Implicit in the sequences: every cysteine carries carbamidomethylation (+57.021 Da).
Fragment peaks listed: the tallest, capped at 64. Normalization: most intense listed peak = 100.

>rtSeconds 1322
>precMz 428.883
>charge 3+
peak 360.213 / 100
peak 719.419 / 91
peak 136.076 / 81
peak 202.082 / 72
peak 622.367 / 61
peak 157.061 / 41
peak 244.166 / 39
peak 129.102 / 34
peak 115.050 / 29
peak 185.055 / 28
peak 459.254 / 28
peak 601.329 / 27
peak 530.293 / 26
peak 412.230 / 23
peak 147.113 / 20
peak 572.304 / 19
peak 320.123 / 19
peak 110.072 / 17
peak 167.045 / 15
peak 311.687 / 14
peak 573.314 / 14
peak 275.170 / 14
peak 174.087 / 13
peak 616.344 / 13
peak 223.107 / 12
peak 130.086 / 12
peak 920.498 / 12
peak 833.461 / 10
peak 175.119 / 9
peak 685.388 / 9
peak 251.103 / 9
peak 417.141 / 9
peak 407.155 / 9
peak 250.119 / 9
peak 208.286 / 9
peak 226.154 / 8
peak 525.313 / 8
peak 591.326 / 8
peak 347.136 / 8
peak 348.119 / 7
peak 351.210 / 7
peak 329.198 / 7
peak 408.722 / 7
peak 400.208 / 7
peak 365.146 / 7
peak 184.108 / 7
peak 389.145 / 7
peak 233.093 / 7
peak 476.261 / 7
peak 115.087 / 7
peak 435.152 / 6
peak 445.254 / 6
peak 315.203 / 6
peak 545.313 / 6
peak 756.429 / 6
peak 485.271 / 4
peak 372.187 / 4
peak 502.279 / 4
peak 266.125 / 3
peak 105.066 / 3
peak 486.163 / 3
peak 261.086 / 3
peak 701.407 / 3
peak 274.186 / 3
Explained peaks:
mz,ion
110.07,Imm-H
129.10,y1-H2O
130.09,y1-NH3
136.08,Imm-Y
147.11,y1
174.09,a2
185.06,b2-NH3
202.08,b2
223.11,int(YS-CO)
233.09,int(YS-H2O)
251.10,int(YS)
266.13,int(HGA)
275.17,y3
311.69,y6++
347.14,b3-H2O
348.12,b3-NH3
360.21,y7++
365.15,b3
408.72,y8-NH3++
412.23,y4
435.15,b4-NH3
445.25,int(PPIH)
476.26,int(PIHGA)
502.28,int(PPIHG)
525.31,y5
573.31,int(PPIHGA)
622.37,y6
719.42,y7
833.46,y8
920.50,y9
Best candidate: SNYSNPPIHGAK, high
Modifications: none; Explained intensity: 63%; Cleavages seen: 9 of 11; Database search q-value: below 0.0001; Residues whose order the peaks leave open: S1-N2, G10-A11
Probable co-eluting peptide: VTKGDALAAGSAPK [z=3] - y2 244.17, y3 315.20, y5 459.25, y6 530.29, b6 572.30, y7 601.33, b7 685.39, b8 756.43

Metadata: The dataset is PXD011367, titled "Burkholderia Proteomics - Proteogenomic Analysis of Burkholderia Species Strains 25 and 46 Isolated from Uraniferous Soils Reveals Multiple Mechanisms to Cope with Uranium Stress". Sampled organism(s): Burkholderia sp. H5.7(2011). Cell pellets lysed in SDS buffer with freeze-thaw and bead beating; SDS-PAGE lanes cut into four sections, in-gel trypsin digestion; nanoLC C18 60 min gradient, Q Exactive HF data-dependent MS/MS; three technical replicates. Sample conditions: strain: SRS-46; genome: SAMN08567954; material: cells; treatment: uranyl nitrate; dose: 1000 µM uranium; time: 1 day; medium: 4 M medium with 0.04% yeast extract. The digesting enzyme was trypsin.